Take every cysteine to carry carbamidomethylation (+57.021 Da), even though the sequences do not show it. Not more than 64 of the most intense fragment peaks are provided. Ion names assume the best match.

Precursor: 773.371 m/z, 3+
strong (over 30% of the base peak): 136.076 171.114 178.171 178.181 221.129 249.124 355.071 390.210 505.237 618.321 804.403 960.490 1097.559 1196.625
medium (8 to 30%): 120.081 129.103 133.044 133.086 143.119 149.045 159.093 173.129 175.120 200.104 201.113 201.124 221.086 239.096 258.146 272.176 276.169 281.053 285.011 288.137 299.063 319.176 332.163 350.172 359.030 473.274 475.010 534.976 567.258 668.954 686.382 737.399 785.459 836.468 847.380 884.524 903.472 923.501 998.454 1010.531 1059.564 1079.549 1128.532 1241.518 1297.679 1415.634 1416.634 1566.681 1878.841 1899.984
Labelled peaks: 133.044 -> C(cam) immonium; 143.119 -> a_2; 159.093 -> W immonium; 171.114 -> b_2; 175.120 -> y_1; 258.146 -> b_3; 319.176 -> y_3; 390.210 -> y_4; 505.237 -> y_5; 618.321 -> y_6; 804.403 -> y_7; 903.472 -> y_8; 960.490 -> y_9; 998.454 -> b_10; 1059.564 -> y_10; 1241.518 -> b_12-H2O; 1415.634 -> b_14; 1416.634 -> b_14 isotope
Leading candidate: VASEQSSHATCTVGVWIDAGSR (high, 99%)
Modifications: only the fixed ones; Monoisotopic mass: 2317.0757 Da; Share of listed intensity explained: 34%; Backbone bonds with an ion: 12 of 21; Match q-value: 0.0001; Source protein: Cytochrome b-c1 complex subunit 1, mitochondrial (Uqcrc1, Q9CZ13); Residues: 59-80; Protein's organism: Mus musculus; Stretches of unproven order: V1-A2, E4-T10, C11-T12, G20-S21
Probably co-isolated: TFTVSSSVSFQVTR/2 at m/z 773.40, with 249.124 -> b_2; 276.169 -> y_2; 350.172 -> b_3; 737.399 -> y_6; 836.468 -> y_7; 923.501 -> y_8; 1010.531 -> y_9; 1097.559 -> y_10; 1196.625 -> y_11; 1297.679 -> y_12

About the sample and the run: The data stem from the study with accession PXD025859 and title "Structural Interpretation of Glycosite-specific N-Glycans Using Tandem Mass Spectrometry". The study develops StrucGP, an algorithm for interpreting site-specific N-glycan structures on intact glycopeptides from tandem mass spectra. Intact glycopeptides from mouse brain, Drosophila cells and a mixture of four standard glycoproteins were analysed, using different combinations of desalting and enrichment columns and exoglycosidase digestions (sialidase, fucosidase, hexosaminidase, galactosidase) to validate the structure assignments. Sample conditions: organism: Mus musculus; material: brain; treatment: untreated; extract: MAX glycopeptide enrichment. Digestion: trypsin. The peptide ions were fragmented by HCD; the mass spectrometer was Orbitrap Fusion Lumos.